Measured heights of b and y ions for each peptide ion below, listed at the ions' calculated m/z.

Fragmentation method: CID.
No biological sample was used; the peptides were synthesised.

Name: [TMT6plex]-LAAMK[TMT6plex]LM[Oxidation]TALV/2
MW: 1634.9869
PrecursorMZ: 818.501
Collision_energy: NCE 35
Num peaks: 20
343.254 14 b1
414.291 6 b2
485.328 5 b3
487.317 6 b5++
543.859 11 b6++
616.369 5 b4
617.377 15 b7++
647.377 2 y10++
663.375 2 y6
667.901 24 b8++
703.419 83 b9++
759.961 100 b10++
973.627 4 b5
1020.632 3 y7
1086.711 4 b6
1151.673 3 y8
1222.710 4 y9
1233.746 1 b7
1293.747 9 y10
1405.831 1 b9

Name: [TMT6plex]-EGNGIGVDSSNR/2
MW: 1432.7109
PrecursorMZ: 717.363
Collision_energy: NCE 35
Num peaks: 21
289.162 2 y2
359.213 10 b1
376.194 2 y3
416.234 3 b2
463.226 94 y4
530.277 7 b3
578.253 4 y5
587.299 8 b4
677.321 7 y6
700.383 26 b5
734.343 10 y7
757.404 9 b6
847.427 3 y8
856.473 14 b7
904.448 7 y9
971.500 100 b8
1018.491 2 y10
1058.532 4 b9
1075.513 12 y11
1145.564 3 b10
1259.607 5 b11

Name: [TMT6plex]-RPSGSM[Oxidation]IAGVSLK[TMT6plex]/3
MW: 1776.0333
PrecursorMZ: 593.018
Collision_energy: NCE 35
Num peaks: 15
376.276 44 y1
431.226 19 b6++
487.768 19 b7++
489.360 38 y2
523.287 31 b8++
551.797 50 b9++
570.356 6 b3
576.392 100 y3
601.332 25 b10++
604.350 6 y10++
644.848 25 b11++
675.460 25 y4
701.390 12 b12++
732.482 56 y5
803.519 25 y6

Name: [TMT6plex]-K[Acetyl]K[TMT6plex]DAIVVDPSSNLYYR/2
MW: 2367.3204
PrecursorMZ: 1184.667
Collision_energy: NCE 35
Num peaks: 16
685.426 2 b8++
757.534 3 b2
872.561 16 b3
934.548 1 b13++
943.598 4 b4
985.033 1 y15++
999.489 100 y8
1056.682 7 b5
1097.612 2 b15++
1114.516 3 y9
1155.750 6 b6
1213.585 2 y10
1254.819 4 b7
1312.653 2 y11
1369.846 68 b8
1496.774 6 y13

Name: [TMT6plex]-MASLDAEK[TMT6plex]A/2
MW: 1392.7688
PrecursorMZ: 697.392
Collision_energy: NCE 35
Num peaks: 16
361.211 19 b1
432.248 18 b2
447.313 29 y2
517.290 2 y8++
519.280 16 b3
576.355 10 y3
632.364 13 b4
647.393 100 y4
652.868 69 b8++
747.391 100 b5
762.419 23 y5
818.428 9 b6
875.504 12 y6
947.471 27 b7
962.536 25 y7
1033.573 31 y8

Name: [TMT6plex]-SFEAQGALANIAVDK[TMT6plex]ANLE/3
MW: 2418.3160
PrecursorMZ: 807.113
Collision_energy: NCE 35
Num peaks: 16
375.187 5 y3
446.225 10 y4
544.811 5 y8++
658.375 33 y10++
693.893 5 y11++
785.954 10 y13++
792.409 5 b5
918.509 24 y6
920.468 14 b7
987.557 100 b15++
1017.578 14 y7
1023.075 100 b16++
1033.552 5 b8
1080.097 33 b17++
1088.615 24 y8
1104.589 10 b9

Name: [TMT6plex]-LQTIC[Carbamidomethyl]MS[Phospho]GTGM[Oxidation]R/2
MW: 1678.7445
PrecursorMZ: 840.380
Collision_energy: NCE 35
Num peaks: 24
322.154 7 y2
343.254 40 b1
379.176 12 y3
471.313 37 b2
480.223 5 y4
498.161 4 y8++
537.245 100 y5
554.703 16 y9++
572.361 38 b3
605.227 5 y10++
669.256 9 y11++
685.445 89 b4
704.243 24 y6
845.475 27 b5
976.516 25 b6
995.314 15 y8
1108.399 14 y9
1143.514 4 b7
1200.536 2 b8
1209.446 13 y10
1301.583 3 b9
1337.505 5 y11
1358.605 4 b10
1505.640 9 b11

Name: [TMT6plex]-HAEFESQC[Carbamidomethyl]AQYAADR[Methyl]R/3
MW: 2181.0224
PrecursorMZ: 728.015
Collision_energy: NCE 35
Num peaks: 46
230.635 9 y3++
284.158 3 b3++
301.672 4 y5++
345.236 29 y2
357.692 9 b4++
367.229 13 b1
383.204 5 y6++
422.214 10 b5++
438.266 14 b2
447.233 5 y7++
460.263 6 y3
465.730 10 b6++
482.752 7 y8++
529.759 11 b7++
531.300 6 y4
562.767 5 y9++
567.309 36 b3
602.337 8 y5
609.774 27 b8++
626.796 9 y10++
645.293 22 b9++
670.312 80 y11++
709.322 100 b10++
714.377 24 b4
734.833 3 y12++
765.400 6 y6
790.854 27 b11++
808.368 22 y13++
826.372 12 b12++
843.420 41 b5
861.891 7 b13++
872.889 28 y14++
893.459 7 y7
908.408 68 y15++
919.404 42 b14++
930.452 10 b6
964.496 7 y8
1004.463 53 b15++
1058.510 19 b7
1218.541 6 b8
1252.585 1 y10
1289.578 7 b9
1417.637 2 b10
1580.700 2 b11
1651.737 1 b12
1837.801 23 b14

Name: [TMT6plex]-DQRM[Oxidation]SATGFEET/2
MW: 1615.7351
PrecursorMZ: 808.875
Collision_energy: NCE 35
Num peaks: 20
345.197 77 b1
378.151 1 y3
473.256 4 b2
518.258 4 b7++
546.769 3 b8++
620.303 8 b9++
629.357 6 b3
683.288 4 y6
684.824 51 b10++
749.346 100 b11++
754.325 4 y7
863.424 2 b5
934.461 5 b6
988.393 1 y9
1035.509 4 b7
1092.531 3 b8
1144.494 2 y10
1239.599 4 b9
1272.552 41 y11
1368.641 2 b10

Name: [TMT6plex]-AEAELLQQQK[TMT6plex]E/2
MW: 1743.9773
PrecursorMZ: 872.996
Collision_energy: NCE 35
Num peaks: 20
301.207 8 b1
430.250 27 b2
501.287 16 b3
501.793 4 y6++
505.318 21 y2
630.330 60 b4
633.377 20 y3
743.414 63 b5
761.435 29 y4
799.469 100 b10++
856.498 53 b6
889.494 28 y5
984.556 30 b7
1002.578 39 y6
1112.615 17 b8
1115.662 32 y7
1240.673 14 b9
1244.705 13 y8
1315.742 21 y9
1444.785 10 y10

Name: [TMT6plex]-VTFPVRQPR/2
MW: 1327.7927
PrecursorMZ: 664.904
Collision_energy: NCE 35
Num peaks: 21
272.172 19 y2
328.204 3 y5++
329.239 37 b1
376.730 3 y6++
400.230 16 y3
430.286 30 b2
450.264 7 y7++
465.292 32 b6++
500.788 10 y8++
529.321 29 b7++
556.331 9 y4
577.355 69 b3
655.400 100 y5
674.407 3 b4
752.453 33 y6
773.476 19 b5
899.521 20 y7
929.577 26 b6
1000.569 35 y8
1057.636 13 b7
1154.688 43 b8